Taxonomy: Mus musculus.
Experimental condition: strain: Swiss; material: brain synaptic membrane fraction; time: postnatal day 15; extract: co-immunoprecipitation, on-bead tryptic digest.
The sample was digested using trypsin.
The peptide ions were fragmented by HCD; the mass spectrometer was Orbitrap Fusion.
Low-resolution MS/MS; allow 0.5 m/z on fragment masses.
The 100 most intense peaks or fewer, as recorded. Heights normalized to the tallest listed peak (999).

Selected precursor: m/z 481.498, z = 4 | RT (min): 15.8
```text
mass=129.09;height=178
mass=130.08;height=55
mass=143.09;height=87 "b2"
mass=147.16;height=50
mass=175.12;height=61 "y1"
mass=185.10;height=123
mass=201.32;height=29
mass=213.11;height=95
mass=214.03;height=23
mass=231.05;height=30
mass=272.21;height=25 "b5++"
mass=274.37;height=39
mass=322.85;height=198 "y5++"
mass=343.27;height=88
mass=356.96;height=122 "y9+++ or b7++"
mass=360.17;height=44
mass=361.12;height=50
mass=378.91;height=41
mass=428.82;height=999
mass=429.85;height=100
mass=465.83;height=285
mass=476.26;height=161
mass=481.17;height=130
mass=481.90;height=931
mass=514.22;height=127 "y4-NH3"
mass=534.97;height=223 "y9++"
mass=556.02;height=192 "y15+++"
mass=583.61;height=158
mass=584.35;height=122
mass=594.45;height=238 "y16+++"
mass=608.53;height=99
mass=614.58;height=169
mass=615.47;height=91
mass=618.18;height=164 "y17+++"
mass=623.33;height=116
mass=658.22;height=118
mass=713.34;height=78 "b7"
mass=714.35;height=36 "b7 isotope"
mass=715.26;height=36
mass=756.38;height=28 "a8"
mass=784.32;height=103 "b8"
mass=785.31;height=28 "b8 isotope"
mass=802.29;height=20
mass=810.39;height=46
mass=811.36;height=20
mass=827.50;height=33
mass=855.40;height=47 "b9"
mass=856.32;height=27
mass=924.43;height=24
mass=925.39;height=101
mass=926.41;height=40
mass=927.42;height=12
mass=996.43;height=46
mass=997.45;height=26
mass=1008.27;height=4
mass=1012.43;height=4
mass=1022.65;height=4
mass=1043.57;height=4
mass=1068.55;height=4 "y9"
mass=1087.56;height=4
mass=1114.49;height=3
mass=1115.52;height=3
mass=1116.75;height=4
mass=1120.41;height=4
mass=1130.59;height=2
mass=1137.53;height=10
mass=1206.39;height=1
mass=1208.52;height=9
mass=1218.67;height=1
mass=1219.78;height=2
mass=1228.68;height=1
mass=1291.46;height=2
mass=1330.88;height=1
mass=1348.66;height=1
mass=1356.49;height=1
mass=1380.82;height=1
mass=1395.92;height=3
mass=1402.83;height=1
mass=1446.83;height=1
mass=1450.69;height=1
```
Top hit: AADERGLAAPDPDLERAR, high, 99%
Calculated monoisotopic mass: 1921.9606 Da; Matched intensity: 27%; Backbone bonds with an ion: 9 of 17; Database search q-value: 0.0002; Protein's organism: Mus musculus; Residues the ladder does not order: E4-R5, G6-L7, P10-D13, L14-A17